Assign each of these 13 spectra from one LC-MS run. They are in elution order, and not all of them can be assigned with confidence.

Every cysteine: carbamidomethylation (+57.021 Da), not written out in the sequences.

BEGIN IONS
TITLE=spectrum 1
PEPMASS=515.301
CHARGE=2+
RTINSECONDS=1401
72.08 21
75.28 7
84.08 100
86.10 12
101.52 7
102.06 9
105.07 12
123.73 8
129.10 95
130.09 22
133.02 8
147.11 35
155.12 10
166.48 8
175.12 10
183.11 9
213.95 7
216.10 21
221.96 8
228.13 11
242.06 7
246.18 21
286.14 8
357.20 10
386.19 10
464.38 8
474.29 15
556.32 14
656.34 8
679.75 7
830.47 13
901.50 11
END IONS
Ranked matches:
#1 KAADGIVEVK - firm, 99%
Matched peaks: immonium V = 72.08; immonium K-17 = 84.08; immonium L/I = 86.10; immonium E = 102.06; y1-18 = 129.10; y1-17 = 130.09; y1 = 147.11; b2-17 = 183.11; y2 = 246.18; y4 = 474.29; b6 = 556.32; y8 = 830.47; y9 = 901.50

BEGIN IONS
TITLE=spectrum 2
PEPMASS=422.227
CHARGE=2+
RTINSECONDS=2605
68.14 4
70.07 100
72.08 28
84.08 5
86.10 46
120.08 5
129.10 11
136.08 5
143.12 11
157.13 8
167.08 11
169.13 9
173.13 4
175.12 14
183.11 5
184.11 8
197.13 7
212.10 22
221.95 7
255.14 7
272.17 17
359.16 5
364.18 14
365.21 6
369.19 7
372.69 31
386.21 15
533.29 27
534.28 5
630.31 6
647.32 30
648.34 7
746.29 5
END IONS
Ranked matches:
#1 VPNFNPR - firm, 99%
Matched peaks: immonium P = 70.07; immonium V = 72.08; immonium F = 120.08; a2 = 169.13; y1 = 175.12; int. PN-28 = 184.11; b2 = 197.13; int. PN = 212.10; y2-17 = 255.14; y2 = 272.17; y6-17^2+ = 364.18; y3-17 = 369.19; y6^2+ = 372.69; y3 = 386.21; y4 = 533.29; y5-17 = 630.31; y5 = 647.32

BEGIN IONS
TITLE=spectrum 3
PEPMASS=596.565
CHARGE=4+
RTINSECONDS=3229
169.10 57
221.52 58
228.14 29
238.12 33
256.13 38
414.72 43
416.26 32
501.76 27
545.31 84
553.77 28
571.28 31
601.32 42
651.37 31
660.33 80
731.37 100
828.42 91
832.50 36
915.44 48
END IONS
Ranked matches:
#1 KAPTVPTHPSQGVPASPADEIQR - good, 90%
Matched peaks: int. AP = 169.10; y7^2+ = 414.72; y3 = 416.26; y4 = 545.31; b12^2+ = 601.32; y5 = 660.33; y6 = 731.37; y7 = 828.42; y8 = 915.44

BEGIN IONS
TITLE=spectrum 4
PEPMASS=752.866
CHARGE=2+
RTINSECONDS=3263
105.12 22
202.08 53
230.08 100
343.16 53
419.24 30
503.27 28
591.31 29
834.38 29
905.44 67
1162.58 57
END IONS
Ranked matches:
#1 NDIGSLANEATNGTK - good, 90%
Matched peaks: a2 = 202.08; b2 = 230.08; b3 = 343.16; y6 = 591.31; y8 = 834.38; y9 = 905.44; y12 = 1162.58

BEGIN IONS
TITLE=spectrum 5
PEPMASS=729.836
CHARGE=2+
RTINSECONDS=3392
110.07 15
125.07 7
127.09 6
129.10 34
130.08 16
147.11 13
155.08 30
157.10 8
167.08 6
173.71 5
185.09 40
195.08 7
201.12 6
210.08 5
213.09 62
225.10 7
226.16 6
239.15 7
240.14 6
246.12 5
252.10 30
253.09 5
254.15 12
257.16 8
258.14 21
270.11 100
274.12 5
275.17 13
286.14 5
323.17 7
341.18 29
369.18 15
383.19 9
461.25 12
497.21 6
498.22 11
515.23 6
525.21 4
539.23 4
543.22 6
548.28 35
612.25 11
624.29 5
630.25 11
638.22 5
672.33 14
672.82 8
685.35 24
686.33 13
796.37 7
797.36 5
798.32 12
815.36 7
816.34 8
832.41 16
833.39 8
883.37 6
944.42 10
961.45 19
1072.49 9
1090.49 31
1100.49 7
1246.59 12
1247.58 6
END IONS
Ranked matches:
#1 DPGVEEFHSWQK - firm, 99%
Matched peaks: immonium H = 110.07; int. PG-28 = 127.09; y1-18 = 129.10; y1 = 147.11; int. PG = 155.08; int. GV = 157.10; a2 = 185.09; b2-18 = 195.08; b2 = 213.09; int. HS = 225.10; int. SW-28 = 246.12; b3-18 = 252.10; int. PGV = 254.15; y2-18 = 257.16; y2-17 = 258.14; b3 = 270.11; int. SW = 274.12; y2 = 275.17; a4 = 341.18; b4 = 369.18; int. PGVE = 383.19; y3 = 461.25; b5 = 498.22; int. EEFH = 543.22; y4 = 548.28; y11^2+ = 672.33; y5 = 685.35; y6 = 832.41; y7-17 = 944.42; y7 = 961.45; y8-18 = 1072.49; y8 = 1090.49; y10 = 1246.59

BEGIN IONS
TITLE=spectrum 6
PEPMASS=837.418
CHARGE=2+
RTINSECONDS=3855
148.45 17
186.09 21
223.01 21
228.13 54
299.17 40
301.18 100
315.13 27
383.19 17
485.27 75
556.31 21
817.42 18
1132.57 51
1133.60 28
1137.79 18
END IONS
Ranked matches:
#1 INAENPAFNFAPSPGK - good, 90%
Matched peaks: b2 = 228.13; b3 = 299.17; y3 = 301.18; int. NAE = 315.13; y5 = 485.27; y6 = 556.31; y8 = 817.42; y11 = 1132.57

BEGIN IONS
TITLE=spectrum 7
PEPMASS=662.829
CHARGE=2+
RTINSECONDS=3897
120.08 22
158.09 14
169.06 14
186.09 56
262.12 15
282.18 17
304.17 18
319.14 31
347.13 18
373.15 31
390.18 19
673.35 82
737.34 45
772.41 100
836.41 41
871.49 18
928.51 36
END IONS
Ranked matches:
#1 ANFGVVGM(ox)AVMGR - tentative, 45%
#2 ANFGVVGMAVM(ox)GR - tentative, 45%
Localization is not certain.
Matched peaks, taking the likeliest candidate: immonium F = 120.08; a2 = 158.09; b2-17 = 169.06; b2 = 186.09; int. NFG = 319.14; b4-17 = 373.15; b4 = 390.18; y7-64 = 673.35; y7 = 737.34; y8-64 = 772.41; y8 = 836.41; y9-64 = 871.49

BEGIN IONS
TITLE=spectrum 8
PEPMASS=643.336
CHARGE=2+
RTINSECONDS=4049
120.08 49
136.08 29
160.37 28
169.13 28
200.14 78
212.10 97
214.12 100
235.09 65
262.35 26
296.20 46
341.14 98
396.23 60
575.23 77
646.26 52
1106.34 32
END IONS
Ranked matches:
#1 VNLSLLAPNETD - good, 90%
Matched peaks: int. PN = 212.10; b2 = 214.12; y2 = 235.09; int. PNE = 341.14; b4-18 = 396.23; y5 = 575.23; y6 = 646.26

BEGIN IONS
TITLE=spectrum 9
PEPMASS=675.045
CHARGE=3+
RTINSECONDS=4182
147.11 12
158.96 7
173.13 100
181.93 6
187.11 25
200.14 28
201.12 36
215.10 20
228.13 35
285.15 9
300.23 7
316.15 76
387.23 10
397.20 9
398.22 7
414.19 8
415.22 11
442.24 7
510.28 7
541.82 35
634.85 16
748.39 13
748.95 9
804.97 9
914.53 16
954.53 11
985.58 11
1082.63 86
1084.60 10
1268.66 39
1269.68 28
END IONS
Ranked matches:
#1 SIDVLNIGEPANSRPVTIK - good, 90%
Matched peaks: y1 = 147.11; a2 = 173.13; int. DV-28 = 187.11; int. LN-28 = 200.14; b2 = 201.12; int. DV = 215.10; int. LN = 228.13; int. NIG = 285.15; b3 = 316.15; b4 = 415.22; b5-18 = 510.28; y10^2+ = 541.82; y12^2+ = 634.85; y15^2+ = 804.97; y8 = 914.53; y9 = 985.58; y10 = 1082.63

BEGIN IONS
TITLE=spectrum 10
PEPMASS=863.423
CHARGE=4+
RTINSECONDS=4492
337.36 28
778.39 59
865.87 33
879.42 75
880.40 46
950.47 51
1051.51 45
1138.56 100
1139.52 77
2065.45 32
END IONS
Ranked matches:
#1 TPGHPEFGHTAGIDATTGPLGQGISTATGFAQAER - tentative, 60%
Matched peaks: y7 = 778.39; y8 = 879.42; y9 = 950.47; y10 = 1051.51; y11 = 1138.56

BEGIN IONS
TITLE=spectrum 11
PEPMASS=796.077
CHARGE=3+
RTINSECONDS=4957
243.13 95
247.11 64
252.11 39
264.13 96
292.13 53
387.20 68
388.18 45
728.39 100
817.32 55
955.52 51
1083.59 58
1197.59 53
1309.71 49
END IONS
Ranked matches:
#1 QYLEEDGIELLQNIHTTEIK - tentative, 60%
Matched peaks: int. LE = 243.13; a2 = 264.13; b2 = 292.13; b3-18 = 387.20; b3-17 = 388.18; y6 = 728.39; b7-18 = 817.32; y8 = 955.52; y9 = 1083.59

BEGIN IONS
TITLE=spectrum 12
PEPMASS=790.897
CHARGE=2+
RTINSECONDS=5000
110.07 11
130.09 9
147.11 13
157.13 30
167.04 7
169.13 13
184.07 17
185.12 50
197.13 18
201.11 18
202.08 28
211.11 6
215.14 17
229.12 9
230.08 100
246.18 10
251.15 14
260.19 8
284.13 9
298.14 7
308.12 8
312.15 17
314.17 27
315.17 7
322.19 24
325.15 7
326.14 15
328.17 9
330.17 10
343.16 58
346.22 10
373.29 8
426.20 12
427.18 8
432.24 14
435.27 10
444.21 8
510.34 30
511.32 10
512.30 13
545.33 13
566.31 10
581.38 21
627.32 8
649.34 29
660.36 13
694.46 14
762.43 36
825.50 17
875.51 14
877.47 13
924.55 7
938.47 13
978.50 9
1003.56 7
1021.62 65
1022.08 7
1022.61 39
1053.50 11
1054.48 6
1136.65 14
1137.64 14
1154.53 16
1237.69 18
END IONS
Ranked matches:
#1 LAELTDFMDLGEVK - firm, 99%
Matched peaks: y1-17 = 130.09; y1 = 147.11; a2 = 157.13; y2 = 246.18; b3 = 314.17; y4 = 432.24; y5 = 545.33; y6 = 660.36; y8 = 938.47; y9 = 1053.50; y10 = 1154.53

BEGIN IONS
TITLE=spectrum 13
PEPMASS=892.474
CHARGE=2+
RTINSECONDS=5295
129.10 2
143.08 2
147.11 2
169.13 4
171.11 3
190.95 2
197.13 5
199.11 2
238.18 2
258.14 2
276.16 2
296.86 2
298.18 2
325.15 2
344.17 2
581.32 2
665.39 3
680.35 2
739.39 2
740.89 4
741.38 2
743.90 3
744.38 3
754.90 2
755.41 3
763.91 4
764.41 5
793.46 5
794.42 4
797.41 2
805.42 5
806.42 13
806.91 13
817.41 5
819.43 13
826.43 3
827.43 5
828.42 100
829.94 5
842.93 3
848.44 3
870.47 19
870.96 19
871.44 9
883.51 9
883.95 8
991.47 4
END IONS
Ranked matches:
#1 LEPVGSASSIVYRMFK - good, 85%
Matched peaks: y1-18 = 129.10; y1 = 147.11; int. PV-28 = 169.13; int. PV = 197.13; y4 = 581.32; b8 = 741.38; y5 = 744.38; b15^2+ = 819.43; y6-17 = 826.43; y15-17^2+ = 827.43; b9 = 828.42; precursor-17^2+ = 883.95

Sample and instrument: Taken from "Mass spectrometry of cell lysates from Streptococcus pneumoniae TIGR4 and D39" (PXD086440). Species listed for the study: Streptococcus pneumoniae TIGR4 and Streptococcus pneumoniae D39. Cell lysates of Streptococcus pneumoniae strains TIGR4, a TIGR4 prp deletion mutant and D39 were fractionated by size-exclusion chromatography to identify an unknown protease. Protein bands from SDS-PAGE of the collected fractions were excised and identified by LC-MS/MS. The sample: strain: D39; genotype: wild type; material: cell lysate; extract: size-exclusion fractions 4-5, >10 kDa, SDS-PAGE band. Proteolytic enzyme: trypsin. Instrument for these spectra: Q Exactive HF.